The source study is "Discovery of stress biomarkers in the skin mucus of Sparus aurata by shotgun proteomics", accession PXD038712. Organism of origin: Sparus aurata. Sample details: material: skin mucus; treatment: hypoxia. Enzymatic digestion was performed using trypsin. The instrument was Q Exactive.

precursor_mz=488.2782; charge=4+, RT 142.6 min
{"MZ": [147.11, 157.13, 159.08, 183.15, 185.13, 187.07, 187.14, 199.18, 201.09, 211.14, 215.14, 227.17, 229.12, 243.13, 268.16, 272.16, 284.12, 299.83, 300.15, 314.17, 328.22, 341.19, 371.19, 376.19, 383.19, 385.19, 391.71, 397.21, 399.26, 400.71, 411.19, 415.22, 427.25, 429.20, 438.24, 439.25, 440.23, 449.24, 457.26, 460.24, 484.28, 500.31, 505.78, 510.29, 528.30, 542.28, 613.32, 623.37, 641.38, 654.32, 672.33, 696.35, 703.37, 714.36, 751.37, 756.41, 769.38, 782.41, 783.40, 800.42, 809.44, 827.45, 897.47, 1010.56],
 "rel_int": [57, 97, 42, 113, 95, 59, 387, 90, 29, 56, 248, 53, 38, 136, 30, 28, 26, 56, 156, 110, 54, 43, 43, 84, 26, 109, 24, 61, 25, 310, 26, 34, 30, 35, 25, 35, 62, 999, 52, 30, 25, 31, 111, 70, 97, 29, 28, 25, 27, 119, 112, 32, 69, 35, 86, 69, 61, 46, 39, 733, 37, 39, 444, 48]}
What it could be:
1. TLLEALDAILPPSRPTDK (99%)
Elemental formula: C87H148N22O28
Monoisotopic mass: 1949.0833 Da
Precursor error: +0.2 ppm
Bond coverage: 13 of 17
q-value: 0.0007
From protein: Elongation factor 1-alpha (LOC115578801, A0A671YTV1)
Location: 227-244
Precursor neutral mass: 1949.084 Da
Assigned peaks: 449.24 = y8++ | 800.42 = y7 | 897.47 = y8 | 187.14 = a2 | 400.71 = y7++ | 215.14 = b2 | 300.15 = internal ALD | 243.13 = internal LE | 654.32 = internal PSRPTD | 183.15 = internal LP-CO | 505.78 = y9++ | 314.17 = internal LEA | 157.13 = internal AL-CO | 528.30 = b5 | 185.13 = internal AL | 199.18 = internal LL-CO | 510.29 = b5-H2O | 703.37 = y6 | 756.41 = b7 | 440.23 = y8-H2O++ | 187.07 = internal DA | 147.11 = y1 | 211.14 = internal LP | 299.83 = y8+++ | 328.22 = b3 | 227.17 = internal LL | 457.26 = b4 | 1010.56 = y9 | 782.41 = y7-H2O | 371.19 = internal ALDA | 341.19 = internal PSR | 159.08 = internal DA-CO | 827.45 = b8 | 783.40 = y7-NH3 | 229.12 = internal LD | 809.44 = b8-H2O | 429.20 = internal EALD | 439.25 = b4-H2O | 500.31 = a5 | 460.24 = y4 | 427.25 = internal LLEA | 201.09 = internal EA | 641.38 = b6 | 623.37 = b6-H2O | 438.24 = internal PPSR | 391.71 = y7-H2O++